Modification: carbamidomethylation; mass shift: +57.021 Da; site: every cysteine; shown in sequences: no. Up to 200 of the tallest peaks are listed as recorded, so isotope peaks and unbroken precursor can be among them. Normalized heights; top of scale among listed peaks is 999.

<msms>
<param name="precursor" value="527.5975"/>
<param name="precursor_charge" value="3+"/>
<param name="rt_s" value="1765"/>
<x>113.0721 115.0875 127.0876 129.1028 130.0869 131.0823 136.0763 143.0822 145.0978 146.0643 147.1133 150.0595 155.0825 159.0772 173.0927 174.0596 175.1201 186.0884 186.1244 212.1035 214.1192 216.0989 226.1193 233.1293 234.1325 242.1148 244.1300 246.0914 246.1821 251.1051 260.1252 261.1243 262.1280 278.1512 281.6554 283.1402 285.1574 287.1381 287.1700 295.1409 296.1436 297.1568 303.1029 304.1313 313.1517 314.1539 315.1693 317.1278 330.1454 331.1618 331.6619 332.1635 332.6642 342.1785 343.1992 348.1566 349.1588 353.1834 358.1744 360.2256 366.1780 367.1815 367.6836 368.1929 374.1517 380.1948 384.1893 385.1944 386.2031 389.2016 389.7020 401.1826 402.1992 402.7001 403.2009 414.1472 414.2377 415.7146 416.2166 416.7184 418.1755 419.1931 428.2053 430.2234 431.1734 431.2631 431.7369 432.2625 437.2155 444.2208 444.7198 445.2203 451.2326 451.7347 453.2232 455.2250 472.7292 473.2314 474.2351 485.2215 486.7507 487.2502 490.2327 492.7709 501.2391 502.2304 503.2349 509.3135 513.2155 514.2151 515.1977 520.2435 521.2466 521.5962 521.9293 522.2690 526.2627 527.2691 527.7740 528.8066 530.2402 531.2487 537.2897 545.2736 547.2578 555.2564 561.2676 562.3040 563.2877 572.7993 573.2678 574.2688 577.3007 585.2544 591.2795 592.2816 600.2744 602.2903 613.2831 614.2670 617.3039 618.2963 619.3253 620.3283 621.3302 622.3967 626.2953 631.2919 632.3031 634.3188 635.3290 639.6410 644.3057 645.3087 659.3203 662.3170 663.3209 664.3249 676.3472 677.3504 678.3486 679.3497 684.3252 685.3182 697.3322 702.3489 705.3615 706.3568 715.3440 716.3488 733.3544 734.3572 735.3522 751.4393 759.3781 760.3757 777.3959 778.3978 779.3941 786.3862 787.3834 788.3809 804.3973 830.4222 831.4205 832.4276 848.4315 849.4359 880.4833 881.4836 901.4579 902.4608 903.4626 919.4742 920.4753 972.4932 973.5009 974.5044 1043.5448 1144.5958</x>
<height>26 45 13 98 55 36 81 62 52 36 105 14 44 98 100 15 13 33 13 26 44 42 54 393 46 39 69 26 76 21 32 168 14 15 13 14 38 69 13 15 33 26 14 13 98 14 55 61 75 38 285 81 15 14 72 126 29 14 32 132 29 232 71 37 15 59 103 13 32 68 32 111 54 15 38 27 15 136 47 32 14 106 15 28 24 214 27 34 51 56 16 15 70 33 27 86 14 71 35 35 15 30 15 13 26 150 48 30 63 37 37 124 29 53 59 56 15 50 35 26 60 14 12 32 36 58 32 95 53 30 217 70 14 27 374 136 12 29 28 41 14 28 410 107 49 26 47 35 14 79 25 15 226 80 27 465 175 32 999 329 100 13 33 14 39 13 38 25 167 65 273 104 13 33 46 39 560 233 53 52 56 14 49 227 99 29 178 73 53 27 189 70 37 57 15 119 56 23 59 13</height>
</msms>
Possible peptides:
1. PYSATAAAATGGMANVK (firm)
Molecular formula: C67H109N19O23S | Monoisotopic mass: 1579.7664 Da | Error: +2.7 ppm | Bond coverage: 15 of 16 | Protein: DNA repair protein complementing XP-A cells (XPA, P23025) | Organism: Homo sapiens
Peak assignments:
int AA-28: 115.0875
y1-18: 129.1028
y1-17: 130.0869
int SA-28: 131.0823
imm(Y): 136.0763
int AA: 143.0822
int AT-28: 145.0978
y1: 147.1133
int AT-18: 155.0825
int SA: 159.0772
int AT: 173.0927
int AN: 186.0884
int NV-28: 186.1244
int NV: 214.1192
int TGG: 216.0989
int ATA-18: 226.1193
a2: 233.1293
a2 iso1: 234.1325
int SAT-18: 242.1148
int ATA: 244.1300
int GGM: 246.0914
y2: 246.1821
int YS: 251.1051
int SAT: 260.1252
b2: 261.1243
b2 iso1: 262.1280
y5(2+): 281.6554
int ANV: 285.1574
int ATGG: 287.1381
int ATAA: 315.1693
int MAN: 317.1278
b3-18: 330.1454
int SATA: 331.1618
y3-17: 343.1992
b3: 348.1566
b3 iso1: 349.1588
y3: 360.2256
int GMAN: 374.1517
y8-18(2+): 380.1948
y8(2+): 389.2016
y8(2+) iso1: 389.7020
b4-18: 401.1826
y4-17: 414.2377
y9-18(2+): 415.7146
y9-18(2+) iso1: 416.2166
y9-18(2+) iso2: 416.7184
b4: 419.1931
y4: 431.2631
y4 iso1: 432.2625
y10-18(2+): 451.2326
y10-18(2+) iso1: 451.7347
y11-18(2+): 486.7507
b5-18: 502.2304
b5-18 iso1: 503.2349
b5: 520.2435
b5 iso1: 521.2466
prec-18(3+): 521.5962
prec-18(3+) iso1: 521.9293
y5-17: 545.2736
y5: 562.3040
a6: 563.2877
y13-18(2+): 572.7993
b6-18: 573.2678
b6-18 iso1: 574.2688
b6: 591.2795
b6 iso1: 592.2816
y6: 619.3253
y6 iso1: 620.3283
y6 iso2: 621.3302
a7: 634.3188
b7-18: 644.3057
b7-18 iso1: 645.3087
y7-17: 659.3203
b7: 662.3170
b7 iso1: 663.3209
b7 iso2: 664.3249
y7: 676.3472
y7 iso1: 677.3504
y7 iso2: 678.3486
y7 iso3: 679.3497
a8: 705.3615
b8-18: 715.3440
b8-18 iso1: 716.3488
b8: 733.3544
b8 iso1: 734.3572
y8-18: 759.3781
y8-18 iso1: 760.3757
y8: 777.3959
y8 iso1: 778.3978
y8 iso2: 779.3941
b9-18: 786.3862
b9: 804.3973
y9-18: 830.4222
y9-18 iso1: 831.4205
y9-18 iso2: 832.4276
y9: 848.4315
y9 iso1: 849.4359
y10-18: 901.4579
y10-18 iso1: 902.4608
y10-18 iso2: 903.4626
y10: 919.4742
y10 iso1: 920.4753
y11-18: 972.4932
y11-18 iso1: 973.5009
y11-18 iso2: 974.5044

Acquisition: The sample was sourced from Homo sapiens. Proteolysis was carried out with trypsin. Precursors were fragmented using HCD.